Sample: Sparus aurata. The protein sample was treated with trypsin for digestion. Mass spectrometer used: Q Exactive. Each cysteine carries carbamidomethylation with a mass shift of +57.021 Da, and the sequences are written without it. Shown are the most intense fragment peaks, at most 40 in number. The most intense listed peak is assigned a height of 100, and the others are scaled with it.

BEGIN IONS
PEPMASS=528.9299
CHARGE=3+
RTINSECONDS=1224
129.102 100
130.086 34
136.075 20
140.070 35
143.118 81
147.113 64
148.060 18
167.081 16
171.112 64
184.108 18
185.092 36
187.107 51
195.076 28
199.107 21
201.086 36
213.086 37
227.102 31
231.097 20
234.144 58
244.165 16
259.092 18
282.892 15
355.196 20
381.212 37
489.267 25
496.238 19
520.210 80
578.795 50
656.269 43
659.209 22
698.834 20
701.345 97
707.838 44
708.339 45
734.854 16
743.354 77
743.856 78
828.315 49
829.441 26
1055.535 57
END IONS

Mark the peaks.
* 147.113 = y1 +K
* 244.165 = y2 +P
* 489.267 = y5 +TSG
* 701.345 = y7 +PD
* 829.441 = y8 +K
* 1055.535 = y10 +PE
* 578.795 = y11²⁺ +T
* 707.838 = y13²⁺ +EE
* 743.354 = y14²⁺ +A
* 171.112 = b2 +VA
* 129.102 = y1-H2O
* 130.086 = y1-NH3
* 698.834 = y13-H2O²⁺
* 143.118 = a2
* 185.092 = internal-PD-CO
* 199.107 = internal-TP
* 201.086 = internal-AE
* 213.086 = internal-PD
* 227.102 = internal-PE
* 231.097 = internal-ET
* 259.092 = internal-EE
* 355.196 = internal-PEK
* 708.339 = y13²⁺+i
* 743.856 = y14²⁺+i

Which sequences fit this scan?
VAEETPEKPDTSGPK [firm, 99%]